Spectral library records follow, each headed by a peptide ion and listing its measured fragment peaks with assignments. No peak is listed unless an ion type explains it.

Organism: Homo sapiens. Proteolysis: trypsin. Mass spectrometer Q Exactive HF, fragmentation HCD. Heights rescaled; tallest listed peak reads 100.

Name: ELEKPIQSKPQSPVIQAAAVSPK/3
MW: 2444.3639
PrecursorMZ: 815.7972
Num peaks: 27
101.071 17 Q immonium
102.056 14 a1
129.103 100 y1-18
130.087 10 y1-17
147.113 20 y1
215.140 26 a2
240.134 47 int(AVS-18)
243.135 12 b2
244.165 39 y2
258.144 10 int(AVS)
313.150 11 int(PQS)
331.199 20 y3
339.203 10 int(PIQ)
372.178 13 b3
554.332 20 y6-18
643.375 10 y7
692.411 15 b6-18
696.898 21 y14^2+
771.441 9 y8
809.788 29 precursor-18^3+
884.521 9 y9
973.557 73 y19^2+
1053.600 17 b9
1080.646 23 y11
1102.127 10 y21^2+
1167.692 15 y12
1392.789 28 y14
Chance of being right: 0.99

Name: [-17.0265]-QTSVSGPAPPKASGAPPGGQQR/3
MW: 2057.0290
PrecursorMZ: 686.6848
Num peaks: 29
101.071 5 Q immonium
141.103 9 int(PA-28)
159.114 6 int(SV-28)
169.098 7 int(PA)
175.119 11 y1
187.108 5 int(SV)
212.103 6 int(PGG)
226.119 8 int(GPA)
242.115 6 int(SGP)
313.153 7 y6-17^2+
321.670 31 y6^2+
323.210 13 int(PPK)
370.197 100 y7^2+
381.180 14 b4-18
399.189 14 b4
468.216 6 b5-18
486.223 9 b5
545.282 8 y5
642.332 47 y6
674.361 83 y14^2+
711.342 6 b8
739.388 59 y7
758.420 9 y16^2+
786.916 19 y17^2+
830.434 33 y18^2+
867.448 7 y9
954.483 10 y10
1025.518 8 y11
1319.655 7 b15
Chance of being right: 0.99

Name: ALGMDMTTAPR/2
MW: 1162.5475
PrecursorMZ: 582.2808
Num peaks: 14
104.053 16 M immonium
157.134 100 a2
175.119 20 y1
185.129 47 b2
242.150 46 b3
272.172 16 y2
304.094 14 int(GMD)
444.254 14 y4
545.305 34 y5
676.348 35 y6
791.374 60 y7
874.379 43 b9-18
922.414 14 y8
979.432 95 y9
Chance of being right: 0.99